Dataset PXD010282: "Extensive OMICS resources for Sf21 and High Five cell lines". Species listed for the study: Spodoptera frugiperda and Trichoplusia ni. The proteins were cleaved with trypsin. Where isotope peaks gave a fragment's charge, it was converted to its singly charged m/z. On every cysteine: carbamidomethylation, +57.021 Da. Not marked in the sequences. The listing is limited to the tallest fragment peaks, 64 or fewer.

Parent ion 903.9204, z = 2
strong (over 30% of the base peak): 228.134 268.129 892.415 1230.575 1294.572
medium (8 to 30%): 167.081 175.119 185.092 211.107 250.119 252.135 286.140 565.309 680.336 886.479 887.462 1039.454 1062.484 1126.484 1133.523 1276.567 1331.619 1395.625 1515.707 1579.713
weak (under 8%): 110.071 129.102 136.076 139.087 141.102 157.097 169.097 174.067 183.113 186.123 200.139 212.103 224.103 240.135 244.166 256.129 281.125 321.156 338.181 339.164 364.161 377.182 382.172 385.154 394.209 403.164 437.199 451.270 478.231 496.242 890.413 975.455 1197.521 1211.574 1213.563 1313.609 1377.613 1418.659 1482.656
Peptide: LNPSTPASM[Oxidation]PDDNIYR
Match confidence: firm
Monoisotopic mass: 1805.8254 Da; Error: +0.5 ppm; Cleavages seen: 13 of 15; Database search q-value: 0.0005; Measured neutral mass: 1805.826 Da; Stretches of unproven order: L1-N2, P10-D11
Labelled peaks: 136.076: Imm-Y; 141.102: int. PA-CO; 157.097: int. PS-CO; 167.081: int. PS-H2O; 169.097: int. PA; 175.119: y1; 185.092: int. PS; 200.139: a2; 211.107: b2-NH3; 212.103: int. NP; 228.134: b2; 256.129: int. PAS; 268.129: int. PST-H2O; 286.140: int. PST; 321.156: y2-NH3; 338.181: y2; 394.209: b4-H2O; 403.164: int. PASM[Oxidation]; 451.270: y3; 496.242: b5-NH3; 565.309: y4; 680.336: y5; 892.415: y7; 975.455: y8-CH4SO; 1039.454: y8; 1062.484: y9-CH4SO; 1126.484: y9; 1133.523: y10-CH4SO; 1197.521: y10; 1230.575: y11-CH4SO; 1276.567: y11-H2O; 1294.572: y11; 1331.619: y12-CH4SO; 1377.613: y12-H2O; 1395.625: y12; 1418.659: y13-CH4SO; 1482.656: y13; 1515.707: y14-CH4SO; 1579.713: y14